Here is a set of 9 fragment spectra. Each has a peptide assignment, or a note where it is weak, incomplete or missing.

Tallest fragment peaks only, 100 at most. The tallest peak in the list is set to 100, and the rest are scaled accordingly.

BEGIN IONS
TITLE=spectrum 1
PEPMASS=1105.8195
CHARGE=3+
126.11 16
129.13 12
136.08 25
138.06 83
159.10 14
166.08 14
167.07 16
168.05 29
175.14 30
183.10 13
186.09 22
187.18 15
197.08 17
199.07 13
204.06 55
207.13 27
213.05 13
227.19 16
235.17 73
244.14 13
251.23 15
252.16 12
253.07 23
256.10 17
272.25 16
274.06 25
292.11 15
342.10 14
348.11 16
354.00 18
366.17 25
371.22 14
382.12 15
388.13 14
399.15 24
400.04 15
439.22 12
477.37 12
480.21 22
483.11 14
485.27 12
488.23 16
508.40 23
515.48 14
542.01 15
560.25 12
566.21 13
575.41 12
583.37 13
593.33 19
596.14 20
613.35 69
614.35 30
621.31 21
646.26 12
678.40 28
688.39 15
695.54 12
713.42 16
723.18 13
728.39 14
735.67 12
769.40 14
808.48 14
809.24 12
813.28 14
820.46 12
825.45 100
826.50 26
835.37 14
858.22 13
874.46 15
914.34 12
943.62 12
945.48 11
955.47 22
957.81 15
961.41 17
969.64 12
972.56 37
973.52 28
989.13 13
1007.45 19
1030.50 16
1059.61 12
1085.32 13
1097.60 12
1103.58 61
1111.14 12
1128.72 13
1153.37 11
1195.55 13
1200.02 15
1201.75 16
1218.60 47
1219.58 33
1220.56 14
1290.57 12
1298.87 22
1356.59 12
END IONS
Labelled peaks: -
Proposed peptides: not identified

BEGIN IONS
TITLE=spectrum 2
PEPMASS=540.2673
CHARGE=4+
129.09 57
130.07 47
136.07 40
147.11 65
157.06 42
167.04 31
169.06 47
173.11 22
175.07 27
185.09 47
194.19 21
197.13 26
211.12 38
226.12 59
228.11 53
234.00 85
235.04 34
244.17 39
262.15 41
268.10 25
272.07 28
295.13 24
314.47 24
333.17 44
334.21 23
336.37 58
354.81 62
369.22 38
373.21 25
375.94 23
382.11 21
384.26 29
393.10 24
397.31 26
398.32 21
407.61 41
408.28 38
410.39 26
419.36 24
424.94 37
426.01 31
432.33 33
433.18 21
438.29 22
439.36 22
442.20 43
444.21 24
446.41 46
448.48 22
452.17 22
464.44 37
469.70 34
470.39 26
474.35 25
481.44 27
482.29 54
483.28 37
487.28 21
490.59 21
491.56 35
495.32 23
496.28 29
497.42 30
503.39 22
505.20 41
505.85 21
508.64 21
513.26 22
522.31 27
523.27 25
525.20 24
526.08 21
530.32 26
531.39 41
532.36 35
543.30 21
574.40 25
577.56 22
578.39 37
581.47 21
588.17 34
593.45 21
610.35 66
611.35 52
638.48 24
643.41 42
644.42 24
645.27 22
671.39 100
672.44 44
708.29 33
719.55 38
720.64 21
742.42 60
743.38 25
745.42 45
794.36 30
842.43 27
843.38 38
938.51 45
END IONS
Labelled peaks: y1 (147.11), y2 (262.15), y3 (333.17), y6 (574.40), y7 (671.39), y8 (742.42), y10 (938.51), y10²⁺ (469.70), y14²⁺ (719.55), b2 (228.11), y1-H2O (129.09), b11-H3PO4²⁺ (610.35), y7 M+1 (672.44), y8 M+1 (743.38)
Proposed peptides:
  VQT[Phospho]PQSPHQHPVAPGAIADK (0.50)
  VQTPQS[Phospho]PHQHPVAPGAIADK (0.45)

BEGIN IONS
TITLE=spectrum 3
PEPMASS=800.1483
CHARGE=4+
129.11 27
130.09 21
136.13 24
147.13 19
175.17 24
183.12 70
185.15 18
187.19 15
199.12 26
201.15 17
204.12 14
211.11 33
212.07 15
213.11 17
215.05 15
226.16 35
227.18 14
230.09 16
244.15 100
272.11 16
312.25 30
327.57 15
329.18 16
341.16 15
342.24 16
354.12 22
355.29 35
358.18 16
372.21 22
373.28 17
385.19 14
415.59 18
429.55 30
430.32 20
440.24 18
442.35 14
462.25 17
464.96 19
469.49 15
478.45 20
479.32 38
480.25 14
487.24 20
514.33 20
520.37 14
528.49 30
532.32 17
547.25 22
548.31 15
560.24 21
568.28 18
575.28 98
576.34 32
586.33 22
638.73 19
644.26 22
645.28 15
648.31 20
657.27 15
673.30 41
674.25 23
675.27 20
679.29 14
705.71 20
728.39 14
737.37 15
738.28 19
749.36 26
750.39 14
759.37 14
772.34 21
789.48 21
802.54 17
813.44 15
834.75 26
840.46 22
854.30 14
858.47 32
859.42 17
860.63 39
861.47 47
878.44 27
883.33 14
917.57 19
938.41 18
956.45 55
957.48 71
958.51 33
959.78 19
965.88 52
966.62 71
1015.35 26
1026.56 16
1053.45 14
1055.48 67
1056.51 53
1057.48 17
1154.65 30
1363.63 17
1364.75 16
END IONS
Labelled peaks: y1 (147.13), y2 (244.15), y3 (372.21), y4 (487.24), y5 (586.33), y6 (749.36), y7 (878.44), y8 (1015.35), y11 (1363.63), y14²⁺ (860.63), y15²⁺ (917.57), y16²⁺ (965.88), b5 (560.24), b6 (673.30), b9 (956.45), b10 (1055.48), b10²⁺ (528.49), b11 (1154.65), b16²⁺ (854.30), y1-H2O (129.11), y2-H2O (226.16), y5-H2O (568.28), b5-H3PO4 (462.25), b6-H3PO4 (575.28), b8-H3PO4 (759.37), b9-H3PO4 (858.47), b9-H2O (938.41), a2 (211.11), immonium Y (136.13), b6-H3PO4 M+1 (576.34), b6 M+1 (674.25), y6 M+1 (750.39), b9-H3PO4 M+1 (859.42), b10 M+1 (1056.51)
Proposed peptides:
  AS[Phospho]PSHIPSVVVLPITQQGYQHEYVDQPK (0.75)
  ASPS[Phospho]HIPSVVVLPITQQGYQHEYVDQPK (0.20)

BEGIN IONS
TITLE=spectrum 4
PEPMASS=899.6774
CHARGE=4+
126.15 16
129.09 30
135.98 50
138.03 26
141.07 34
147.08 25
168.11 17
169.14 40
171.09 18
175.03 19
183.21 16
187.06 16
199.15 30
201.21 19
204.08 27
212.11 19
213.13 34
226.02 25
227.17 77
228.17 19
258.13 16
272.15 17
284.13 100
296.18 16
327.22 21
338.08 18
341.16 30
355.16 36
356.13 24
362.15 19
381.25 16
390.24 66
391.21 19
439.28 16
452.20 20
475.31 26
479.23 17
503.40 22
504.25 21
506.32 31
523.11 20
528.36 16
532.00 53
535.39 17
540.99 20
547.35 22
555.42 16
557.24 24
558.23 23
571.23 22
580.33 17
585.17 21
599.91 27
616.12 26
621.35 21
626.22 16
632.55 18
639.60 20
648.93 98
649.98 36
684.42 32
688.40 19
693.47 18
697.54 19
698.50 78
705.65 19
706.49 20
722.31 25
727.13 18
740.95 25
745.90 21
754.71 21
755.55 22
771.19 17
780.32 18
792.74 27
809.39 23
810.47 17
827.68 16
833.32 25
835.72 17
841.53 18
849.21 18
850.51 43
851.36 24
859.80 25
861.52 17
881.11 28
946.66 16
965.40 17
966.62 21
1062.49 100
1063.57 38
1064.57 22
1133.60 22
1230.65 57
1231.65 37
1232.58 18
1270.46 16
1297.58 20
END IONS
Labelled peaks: -
Proposed peptides: unidentified

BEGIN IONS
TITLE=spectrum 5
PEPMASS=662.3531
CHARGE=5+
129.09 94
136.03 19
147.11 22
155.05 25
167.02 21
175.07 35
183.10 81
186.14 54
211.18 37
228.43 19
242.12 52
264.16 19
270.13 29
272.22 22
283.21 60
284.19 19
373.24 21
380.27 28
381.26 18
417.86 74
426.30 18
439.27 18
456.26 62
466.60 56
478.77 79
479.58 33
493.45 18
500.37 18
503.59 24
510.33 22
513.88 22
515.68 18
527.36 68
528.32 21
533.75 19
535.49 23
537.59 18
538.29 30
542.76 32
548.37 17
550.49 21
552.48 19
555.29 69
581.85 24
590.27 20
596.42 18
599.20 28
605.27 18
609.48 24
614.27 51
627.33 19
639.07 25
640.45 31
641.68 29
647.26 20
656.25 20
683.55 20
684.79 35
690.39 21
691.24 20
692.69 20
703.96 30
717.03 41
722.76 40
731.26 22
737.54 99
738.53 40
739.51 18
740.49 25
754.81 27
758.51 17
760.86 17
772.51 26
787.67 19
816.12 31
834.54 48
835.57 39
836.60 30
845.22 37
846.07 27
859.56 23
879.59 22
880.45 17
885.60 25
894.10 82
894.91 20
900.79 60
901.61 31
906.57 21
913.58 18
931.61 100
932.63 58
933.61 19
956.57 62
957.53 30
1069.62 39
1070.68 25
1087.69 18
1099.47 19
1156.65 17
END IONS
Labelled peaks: y1 (175.07), y4 (456.26), y5 (527.36), y5²⁺ (264.16), y6 (640.45), y7 (737.54), y8 (834.54), y8²⁺ (417.86), y9 (931.61), b2 (211.18), y4-NH3 (439.27), y9-H2O (913.58), b16-H3PO4²⁺ (787.67), y11-H2O or b12-NH3 (1087.69), y5 M+1 (528.32), y7 M+1 (738.53), y9 M+1 (932.63)
Proposed peptides:
  LPPGKPGVGDVSRPFS[Phospho]PPIHSSSPPPIAPLAR (0.40)
  LPPGKPGVGDVSRPFSPPIHSSS[Phospho]PPPIAPLAR (0.35)
  LPPGKPGVGDVS[Phospho]RPFSPPIHSSSPPPIAPLAR (0.10)
  LPPGKPGVGDVSRPFSPPIHSS[Phospho]SPPPIAPLAR (0.10)

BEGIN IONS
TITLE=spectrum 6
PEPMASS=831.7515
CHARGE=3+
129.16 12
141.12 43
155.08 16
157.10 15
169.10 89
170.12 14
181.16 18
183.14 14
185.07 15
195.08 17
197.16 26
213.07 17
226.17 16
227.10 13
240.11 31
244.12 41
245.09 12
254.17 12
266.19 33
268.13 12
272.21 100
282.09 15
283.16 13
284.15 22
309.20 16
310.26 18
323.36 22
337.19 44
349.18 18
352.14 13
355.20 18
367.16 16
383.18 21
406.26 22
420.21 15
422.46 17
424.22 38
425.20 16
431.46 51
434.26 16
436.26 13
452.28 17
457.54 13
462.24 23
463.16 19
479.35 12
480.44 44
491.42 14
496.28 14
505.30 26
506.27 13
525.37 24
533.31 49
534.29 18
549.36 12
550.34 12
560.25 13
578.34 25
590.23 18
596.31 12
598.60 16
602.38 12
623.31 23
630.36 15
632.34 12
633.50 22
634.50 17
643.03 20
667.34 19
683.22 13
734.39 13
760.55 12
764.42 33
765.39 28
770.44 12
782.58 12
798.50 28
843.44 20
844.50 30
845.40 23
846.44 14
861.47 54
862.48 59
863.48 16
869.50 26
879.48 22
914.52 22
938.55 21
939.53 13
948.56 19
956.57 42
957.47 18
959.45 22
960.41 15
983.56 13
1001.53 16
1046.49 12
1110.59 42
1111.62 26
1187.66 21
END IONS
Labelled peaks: -
Proposed peptides: unassigned

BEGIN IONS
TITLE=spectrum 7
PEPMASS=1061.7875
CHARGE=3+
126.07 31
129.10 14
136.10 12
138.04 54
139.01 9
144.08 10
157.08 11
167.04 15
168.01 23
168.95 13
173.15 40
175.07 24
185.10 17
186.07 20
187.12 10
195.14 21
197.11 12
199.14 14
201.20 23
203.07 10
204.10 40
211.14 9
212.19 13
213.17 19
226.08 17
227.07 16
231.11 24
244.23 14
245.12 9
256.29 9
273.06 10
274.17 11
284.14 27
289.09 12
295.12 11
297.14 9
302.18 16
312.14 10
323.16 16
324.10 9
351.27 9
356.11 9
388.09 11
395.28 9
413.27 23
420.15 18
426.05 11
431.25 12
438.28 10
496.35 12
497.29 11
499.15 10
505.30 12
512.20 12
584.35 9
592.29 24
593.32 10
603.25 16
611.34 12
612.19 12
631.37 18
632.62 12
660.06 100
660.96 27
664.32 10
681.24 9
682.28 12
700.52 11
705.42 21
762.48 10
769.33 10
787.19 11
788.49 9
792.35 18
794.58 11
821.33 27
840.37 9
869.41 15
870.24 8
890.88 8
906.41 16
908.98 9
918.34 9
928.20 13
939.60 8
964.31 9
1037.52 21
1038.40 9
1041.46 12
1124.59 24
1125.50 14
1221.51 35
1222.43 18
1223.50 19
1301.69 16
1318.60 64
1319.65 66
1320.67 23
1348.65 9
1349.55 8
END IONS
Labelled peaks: y1 (175.07), y2 (289.09), y4 (505.30), y5 (592.29), y6 (705.42), y7 (792.35), y8 (906.41), y9 (1037.52), y10 (1124.59), y11 (1221.51), y11²⁺ (611.34), y12 (1318.60), y12²⁺ (660.06), b2 (201.20), b3 (302.18), b4 (431.25), b3-H2O (284.14), b4-H2O (413.27), b13-H3PO4 (1348.65), a2 (173.15), a3 (274.17), b16²⁺ or y16²⁺ (869.41), y5 M+1 (593.32), y9 M+1 (1038.40), y10 M+1 (1125.50), y11 M+1 (1222.43), y12 M+1 (1319.65), b13-H3PO4 M+1 (1349.55)
Proposed peptides:
  SLTEMSSDFGHSS[Phospho]PPPQPPSMNSLSSENR (0.65)
  SLTEMSSDFGHS[Phospho]SPPPQPPSMNSLSSENR (0.15)
  SLTEMS[Phospho]SDFGHSSPPPQPPSMNSLSSENR (0.10)
  SLTEMSS[Phospho]DFGHSSPPPQPPSMNSLSSENR (0.05)

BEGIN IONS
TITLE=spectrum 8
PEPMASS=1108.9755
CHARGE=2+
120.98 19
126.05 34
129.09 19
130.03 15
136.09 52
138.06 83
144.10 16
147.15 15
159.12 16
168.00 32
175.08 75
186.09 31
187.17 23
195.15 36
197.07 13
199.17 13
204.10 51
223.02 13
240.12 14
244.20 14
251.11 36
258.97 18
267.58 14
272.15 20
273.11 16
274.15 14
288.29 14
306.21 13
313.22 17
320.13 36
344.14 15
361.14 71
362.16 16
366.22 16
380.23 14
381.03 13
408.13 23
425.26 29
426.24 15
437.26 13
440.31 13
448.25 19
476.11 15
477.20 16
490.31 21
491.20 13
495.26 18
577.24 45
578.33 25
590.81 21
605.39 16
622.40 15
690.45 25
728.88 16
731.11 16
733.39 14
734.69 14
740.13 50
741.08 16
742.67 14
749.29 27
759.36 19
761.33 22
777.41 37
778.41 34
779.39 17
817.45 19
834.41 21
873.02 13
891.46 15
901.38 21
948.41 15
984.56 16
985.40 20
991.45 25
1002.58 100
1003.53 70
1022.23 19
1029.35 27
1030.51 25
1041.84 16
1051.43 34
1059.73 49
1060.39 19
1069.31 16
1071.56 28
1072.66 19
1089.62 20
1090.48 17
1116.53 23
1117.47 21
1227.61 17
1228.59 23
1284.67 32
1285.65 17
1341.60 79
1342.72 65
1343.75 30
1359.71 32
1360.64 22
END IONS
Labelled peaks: -
Proposed peptides: unidentified

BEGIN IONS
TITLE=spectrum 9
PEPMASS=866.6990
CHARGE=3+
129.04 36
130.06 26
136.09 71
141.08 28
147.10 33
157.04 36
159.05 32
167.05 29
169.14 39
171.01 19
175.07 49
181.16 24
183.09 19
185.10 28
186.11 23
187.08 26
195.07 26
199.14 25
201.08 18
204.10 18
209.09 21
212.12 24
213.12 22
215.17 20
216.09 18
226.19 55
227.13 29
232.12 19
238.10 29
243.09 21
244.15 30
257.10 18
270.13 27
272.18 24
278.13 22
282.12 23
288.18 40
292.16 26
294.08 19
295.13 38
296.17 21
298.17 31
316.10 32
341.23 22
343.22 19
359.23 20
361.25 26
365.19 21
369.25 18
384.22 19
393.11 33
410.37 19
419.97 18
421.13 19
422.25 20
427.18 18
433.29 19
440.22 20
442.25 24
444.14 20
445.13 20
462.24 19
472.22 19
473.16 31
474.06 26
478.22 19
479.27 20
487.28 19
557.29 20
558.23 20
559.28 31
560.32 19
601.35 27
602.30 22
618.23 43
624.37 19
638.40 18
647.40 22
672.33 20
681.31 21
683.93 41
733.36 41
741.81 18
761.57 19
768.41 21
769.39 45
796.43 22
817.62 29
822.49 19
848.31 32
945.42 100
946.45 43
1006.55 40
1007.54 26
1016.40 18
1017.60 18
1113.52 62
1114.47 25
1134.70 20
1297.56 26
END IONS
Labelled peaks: -
Proposed peptides: unknown

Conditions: Sample source (organism): Mus musculus. Instrument | Orbitrap Fusion Lumos. Fragment m/z values are accurate only to about 0.5.